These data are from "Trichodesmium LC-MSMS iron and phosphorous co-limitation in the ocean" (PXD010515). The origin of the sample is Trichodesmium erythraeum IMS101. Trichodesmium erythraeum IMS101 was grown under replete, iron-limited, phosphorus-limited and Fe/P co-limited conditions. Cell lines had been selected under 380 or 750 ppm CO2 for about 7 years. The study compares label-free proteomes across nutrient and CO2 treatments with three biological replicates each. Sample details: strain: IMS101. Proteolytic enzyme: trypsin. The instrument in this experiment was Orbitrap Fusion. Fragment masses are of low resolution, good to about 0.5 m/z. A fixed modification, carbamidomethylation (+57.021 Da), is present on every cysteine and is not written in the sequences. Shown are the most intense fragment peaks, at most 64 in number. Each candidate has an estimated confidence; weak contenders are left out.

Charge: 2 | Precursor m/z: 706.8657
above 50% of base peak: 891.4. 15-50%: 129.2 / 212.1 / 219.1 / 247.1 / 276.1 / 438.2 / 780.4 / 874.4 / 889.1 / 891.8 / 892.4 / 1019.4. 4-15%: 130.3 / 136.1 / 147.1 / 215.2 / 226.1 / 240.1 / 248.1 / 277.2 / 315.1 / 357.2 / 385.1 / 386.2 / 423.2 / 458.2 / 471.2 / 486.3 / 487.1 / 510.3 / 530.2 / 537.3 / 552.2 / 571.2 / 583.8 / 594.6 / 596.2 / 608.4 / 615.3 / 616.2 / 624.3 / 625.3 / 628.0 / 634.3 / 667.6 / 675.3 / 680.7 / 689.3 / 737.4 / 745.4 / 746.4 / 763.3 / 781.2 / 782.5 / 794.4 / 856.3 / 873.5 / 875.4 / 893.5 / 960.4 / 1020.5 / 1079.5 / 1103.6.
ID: FVM[Oxidation]KPGLSNFEK
Reliability: 99%
Modifications: oxidation on M3
Formula: C65H101N15O18S
Intensity explained: 41%
Bond coverage: 10 of 11
Neutral mass: 1411.717 Da
Residues whose order the peaks leave open: F1-V2
Annotated peaks: 147.1 (y(1)) | 219.1 (a(2)) | 247.1 (b(2)) | 276.1 (y(2)) | 423.2 (y(3)) | 510.3 (y(9)(2+)) | 537.3 (y(4)) | 583.8 (y(10)(2+)) | 624.3 (y(5)) | 625.3 (y(5) M+1) | 737.4 (y(6)) | 794.4 (y(7)) | 873.5 (y(8)-18) | 874.4 (y(8)-17) | 875.4 (y(8)-17 M+1) | 891.4 (y(8)) | 1019.4 (y(9)) | 1020.5 (y(9) M+1)